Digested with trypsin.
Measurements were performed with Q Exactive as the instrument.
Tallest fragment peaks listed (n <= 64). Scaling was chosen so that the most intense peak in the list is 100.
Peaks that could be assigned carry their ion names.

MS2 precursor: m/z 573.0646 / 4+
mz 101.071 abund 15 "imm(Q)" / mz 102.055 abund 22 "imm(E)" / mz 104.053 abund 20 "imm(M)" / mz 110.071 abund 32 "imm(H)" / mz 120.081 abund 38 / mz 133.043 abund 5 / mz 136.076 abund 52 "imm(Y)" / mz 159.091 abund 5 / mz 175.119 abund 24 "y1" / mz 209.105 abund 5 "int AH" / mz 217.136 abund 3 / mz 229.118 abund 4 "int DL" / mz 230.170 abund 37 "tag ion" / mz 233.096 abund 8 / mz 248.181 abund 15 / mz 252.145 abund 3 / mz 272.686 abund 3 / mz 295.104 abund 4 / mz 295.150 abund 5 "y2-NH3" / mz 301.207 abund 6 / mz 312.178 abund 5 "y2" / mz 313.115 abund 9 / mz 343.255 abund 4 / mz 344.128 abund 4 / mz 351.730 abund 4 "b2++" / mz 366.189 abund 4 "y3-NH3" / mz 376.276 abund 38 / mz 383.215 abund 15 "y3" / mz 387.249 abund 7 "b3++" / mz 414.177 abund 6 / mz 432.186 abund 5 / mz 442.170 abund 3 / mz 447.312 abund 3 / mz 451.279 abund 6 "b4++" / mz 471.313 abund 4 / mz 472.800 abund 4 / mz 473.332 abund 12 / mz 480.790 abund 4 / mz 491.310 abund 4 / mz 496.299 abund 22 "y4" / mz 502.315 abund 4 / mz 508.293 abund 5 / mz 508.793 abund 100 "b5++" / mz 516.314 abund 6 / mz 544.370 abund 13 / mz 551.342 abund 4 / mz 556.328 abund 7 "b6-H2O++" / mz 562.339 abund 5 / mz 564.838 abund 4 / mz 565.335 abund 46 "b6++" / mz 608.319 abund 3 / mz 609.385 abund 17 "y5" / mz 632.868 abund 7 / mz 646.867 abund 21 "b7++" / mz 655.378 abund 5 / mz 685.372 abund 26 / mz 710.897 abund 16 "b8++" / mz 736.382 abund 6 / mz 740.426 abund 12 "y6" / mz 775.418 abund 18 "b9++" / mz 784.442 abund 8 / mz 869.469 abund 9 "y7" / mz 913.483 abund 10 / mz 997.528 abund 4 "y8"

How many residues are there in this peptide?
15 amino acid residues.

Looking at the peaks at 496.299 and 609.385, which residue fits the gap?
A residue mass of 113.084, that of leucine or isoleucine (L/I), matches the observed gap of 113.086.

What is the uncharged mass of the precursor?
The calculation (m/z − 1.00728) × 4 returns 2288.229 Da.

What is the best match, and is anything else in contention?
(tmt)-DK(tmt)AQDLYQEMLLAHR
Confidence: 0.99

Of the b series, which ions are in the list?
b2, b3, b4, b5, b6, b7, b8 and b9.

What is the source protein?
Apolipoprotein B (APOB, A0A8I3S4D1), residues 4016 to 4030.

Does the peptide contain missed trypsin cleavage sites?
Total missed: 1 (after K2).

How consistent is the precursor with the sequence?
Theoretical m/z 573.0661; mass error -2.6 ppm.